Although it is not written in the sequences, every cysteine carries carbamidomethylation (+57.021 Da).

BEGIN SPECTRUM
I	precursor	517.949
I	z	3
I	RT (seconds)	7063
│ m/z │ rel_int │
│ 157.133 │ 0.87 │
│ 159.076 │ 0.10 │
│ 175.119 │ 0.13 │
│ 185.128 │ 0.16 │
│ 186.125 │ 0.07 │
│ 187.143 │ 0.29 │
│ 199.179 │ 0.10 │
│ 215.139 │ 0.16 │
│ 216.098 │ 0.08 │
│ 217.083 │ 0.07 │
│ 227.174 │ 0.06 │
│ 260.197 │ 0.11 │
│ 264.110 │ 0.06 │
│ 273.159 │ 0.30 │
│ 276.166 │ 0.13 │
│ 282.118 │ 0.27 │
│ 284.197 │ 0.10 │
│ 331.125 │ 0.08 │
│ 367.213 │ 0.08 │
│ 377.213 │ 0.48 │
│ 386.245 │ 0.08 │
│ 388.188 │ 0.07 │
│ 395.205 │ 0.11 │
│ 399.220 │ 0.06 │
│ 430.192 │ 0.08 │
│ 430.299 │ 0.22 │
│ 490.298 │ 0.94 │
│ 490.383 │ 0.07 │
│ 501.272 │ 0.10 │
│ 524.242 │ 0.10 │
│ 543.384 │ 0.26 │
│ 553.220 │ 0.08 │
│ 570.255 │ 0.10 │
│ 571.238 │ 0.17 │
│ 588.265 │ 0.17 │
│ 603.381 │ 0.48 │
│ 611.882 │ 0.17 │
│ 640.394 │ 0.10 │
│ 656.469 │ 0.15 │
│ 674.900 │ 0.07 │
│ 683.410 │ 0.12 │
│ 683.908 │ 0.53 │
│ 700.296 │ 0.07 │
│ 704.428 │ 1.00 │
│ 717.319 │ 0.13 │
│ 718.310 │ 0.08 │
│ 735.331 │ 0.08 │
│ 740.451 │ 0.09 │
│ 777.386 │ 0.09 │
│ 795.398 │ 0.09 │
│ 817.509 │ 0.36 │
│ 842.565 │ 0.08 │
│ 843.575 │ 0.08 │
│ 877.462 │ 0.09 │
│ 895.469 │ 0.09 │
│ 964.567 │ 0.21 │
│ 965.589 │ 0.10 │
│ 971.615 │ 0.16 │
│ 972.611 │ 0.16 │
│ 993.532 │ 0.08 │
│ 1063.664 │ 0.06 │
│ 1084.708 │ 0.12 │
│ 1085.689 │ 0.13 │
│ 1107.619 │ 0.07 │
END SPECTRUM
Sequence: GTDTNVFITILTTR
Match probability: 0.99
PTMs: none
Calculated mass: 1550.8304 Da
Explained intensity: 46%
Neutral mass: 1550.825 Da
Fragment matches: 175.119 -> y1; 276.166 -> y2; 377.213 -> y3; 490.298 -> y4; 603.381 -> y5; 704.428 -> y6; 817.509 -> y7; 159.076 -> b2; 588.265 -> b6; 735.331 -> b7; 570.255 -> b6-H2O; 571.238 -> b6-NH3; 717.319 -> b7-H2O; 718.310 -> b7-NH3; 187.143 -> internal IT-CO; 199.179 -> internal IL-CO; 215.139 -> internal IT; 216.098 -> internal TN; 217.083 -> internal TD; 227.174 -> internal IL; 331.125 -> internal DTN; 430.192 -> internal DTNV

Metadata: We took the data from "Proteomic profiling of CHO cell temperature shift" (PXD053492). The biological source of the sample is Cricetulus griseus. Digestion protease: trypsin. Acquisition details: instrument Orbitrap Eclipse, fragmentation HCD.